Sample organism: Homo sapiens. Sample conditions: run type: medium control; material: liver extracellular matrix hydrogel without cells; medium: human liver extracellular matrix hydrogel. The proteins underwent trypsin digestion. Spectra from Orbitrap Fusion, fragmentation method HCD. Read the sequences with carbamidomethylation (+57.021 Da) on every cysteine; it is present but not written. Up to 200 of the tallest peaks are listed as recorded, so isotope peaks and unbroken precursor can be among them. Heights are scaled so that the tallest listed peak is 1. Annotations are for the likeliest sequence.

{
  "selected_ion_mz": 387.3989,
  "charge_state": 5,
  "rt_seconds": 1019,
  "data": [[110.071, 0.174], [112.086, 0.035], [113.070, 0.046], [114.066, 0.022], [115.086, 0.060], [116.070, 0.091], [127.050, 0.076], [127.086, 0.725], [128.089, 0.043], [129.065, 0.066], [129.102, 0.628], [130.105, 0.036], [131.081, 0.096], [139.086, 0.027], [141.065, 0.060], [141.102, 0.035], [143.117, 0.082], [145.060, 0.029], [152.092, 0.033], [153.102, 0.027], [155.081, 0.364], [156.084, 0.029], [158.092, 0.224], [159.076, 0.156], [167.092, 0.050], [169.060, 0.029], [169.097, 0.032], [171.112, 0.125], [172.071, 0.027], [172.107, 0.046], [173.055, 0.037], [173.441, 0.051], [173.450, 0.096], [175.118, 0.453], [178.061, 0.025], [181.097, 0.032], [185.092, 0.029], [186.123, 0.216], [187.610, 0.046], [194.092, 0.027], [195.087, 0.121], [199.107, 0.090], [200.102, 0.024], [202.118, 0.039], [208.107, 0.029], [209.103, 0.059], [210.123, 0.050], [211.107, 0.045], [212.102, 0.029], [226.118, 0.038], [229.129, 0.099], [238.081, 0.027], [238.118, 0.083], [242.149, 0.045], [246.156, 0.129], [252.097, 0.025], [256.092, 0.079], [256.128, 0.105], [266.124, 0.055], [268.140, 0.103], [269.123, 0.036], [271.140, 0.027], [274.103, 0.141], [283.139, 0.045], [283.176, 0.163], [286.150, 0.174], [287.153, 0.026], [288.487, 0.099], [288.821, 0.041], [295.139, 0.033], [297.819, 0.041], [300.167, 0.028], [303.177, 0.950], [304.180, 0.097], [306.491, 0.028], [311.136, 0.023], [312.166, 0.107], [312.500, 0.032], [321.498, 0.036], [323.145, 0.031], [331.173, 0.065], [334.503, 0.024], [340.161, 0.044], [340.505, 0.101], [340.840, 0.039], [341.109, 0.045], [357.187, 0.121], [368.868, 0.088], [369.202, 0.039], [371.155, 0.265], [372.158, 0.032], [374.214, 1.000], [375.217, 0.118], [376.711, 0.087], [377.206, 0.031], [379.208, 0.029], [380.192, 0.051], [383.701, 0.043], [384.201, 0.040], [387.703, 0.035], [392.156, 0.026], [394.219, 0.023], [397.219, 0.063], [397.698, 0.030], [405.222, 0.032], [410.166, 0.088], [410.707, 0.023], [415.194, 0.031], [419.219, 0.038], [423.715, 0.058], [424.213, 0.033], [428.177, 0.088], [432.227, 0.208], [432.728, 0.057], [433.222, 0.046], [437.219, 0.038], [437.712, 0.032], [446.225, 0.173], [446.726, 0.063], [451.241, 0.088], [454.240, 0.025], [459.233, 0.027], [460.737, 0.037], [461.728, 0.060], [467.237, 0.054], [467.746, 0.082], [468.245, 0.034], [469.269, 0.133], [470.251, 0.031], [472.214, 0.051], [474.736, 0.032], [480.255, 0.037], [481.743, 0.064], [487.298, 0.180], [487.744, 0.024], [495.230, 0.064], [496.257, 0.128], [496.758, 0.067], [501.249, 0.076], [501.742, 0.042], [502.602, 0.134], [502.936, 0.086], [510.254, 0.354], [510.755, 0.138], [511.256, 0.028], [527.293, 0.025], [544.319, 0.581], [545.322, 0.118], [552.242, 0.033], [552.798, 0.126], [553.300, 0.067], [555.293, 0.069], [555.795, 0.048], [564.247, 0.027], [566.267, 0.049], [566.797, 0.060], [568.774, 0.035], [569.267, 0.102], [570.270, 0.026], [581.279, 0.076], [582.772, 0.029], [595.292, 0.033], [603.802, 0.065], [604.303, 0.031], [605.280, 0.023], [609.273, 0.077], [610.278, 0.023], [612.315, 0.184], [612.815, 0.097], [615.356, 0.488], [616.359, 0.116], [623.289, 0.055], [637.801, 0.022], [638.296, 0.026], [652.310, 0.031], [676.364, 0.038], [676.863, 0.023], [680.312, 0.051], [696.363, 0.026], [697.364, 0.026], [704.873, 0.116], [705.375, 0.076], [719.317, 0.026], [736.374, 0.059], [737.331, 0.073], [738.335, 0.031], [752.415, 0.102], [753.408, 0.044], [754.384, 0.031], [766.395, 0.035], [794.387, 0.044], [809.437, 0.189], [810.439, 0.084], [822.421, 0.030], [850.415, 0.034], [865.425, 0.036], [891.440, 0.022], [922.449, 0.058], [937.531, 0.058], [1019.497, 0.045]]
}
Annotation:
175.118,y1
246.156,y2
303.177,y3
152.092,y3 2+
374.214,y4
187.610,y4 2+
487.298,y5
544.319,y6
615.356,y7
752.415,y8
376.711,y8 2+
809.437,y9
405.222,y9 2+
937.531,y10
469.269,y10 2+
555.293,y12 2+
612.315,y13 2+
676.364,y14 2+
451.241,y14 3+
704.873,y15 2+
470.251,y15 3+
502.602,y16 3+
155.081,b2
256.128,b3
428.177,b5
158.092,y1-NH3
229.129,y2-NH3
286.150,y3-NH3
357.187,y4-NH3
527.293,y6-NH3
603.802,y13-NH3 2+
696.363,y15-NH3 2+
238.118,b3-H2O
295.139,b4-H2O
410.166,b5-H2O
582.772,b13-NH3 2+
127.086,a2
129.065,int AG
131.081,int TG-CO
141.065,int TG-H2O
143.117,int GL-CO
145.060,int GD-CO
159.076,int TG
167.092,int GH-CO
171.112,int GL
172.071,int NG
173.055,int GD
181.097,int PT-H2O
186.123,int GK
195.087,int GH
199.107,int PT
200.102,int AGA
209.103,int HA
242.149,int AGL
256.092,int TGD-H2O
266.124,int GHA
274.103,int TGD
283.176,int PGK
300.167,int GKN
323.145,int GHAG
371.155,int PTGD
379.208,int HAGL
394.219,int KGHA
397.219,int PGKN
415.194,int KNGD
454.240,int PGKNG
569.267,int PGKNGD
110.071,imm. H
112.086,imm. R-NH3
128.089,a2 13C
156.084,b2 13C
287.153,y3-NH3 13C
304.180,y3 13C
372.158,int PTGD 13C
375.217,y4 13C
502.936,y16 3+ 13C
545.322,y6 13C
555.795,y12 2+ 13C
570.270,int PGKNGD 13C
604.303,y13-NH3 2+ 13C
612.815,y13 2+ 13C
616.359,y7 13C
676.863,y14 2+ 13C
705.375,y15 2+ 13C
810.439,y9 13C
Plausible peptides:
1. GPTGDPGKNGDKGHAGLAGAR - 99%
Mods: none
Chemical formula: C79H129N29O28
Calculated monoisotopic mass: 1931.9562 Da
Mass error: +1.0 ppm
Backbone bonds with an ion: 17 of 20
Protein match: Collagen alpha-2(I) chain (COL1A2, P08123)
Measured neutral mass: 1931.958 Da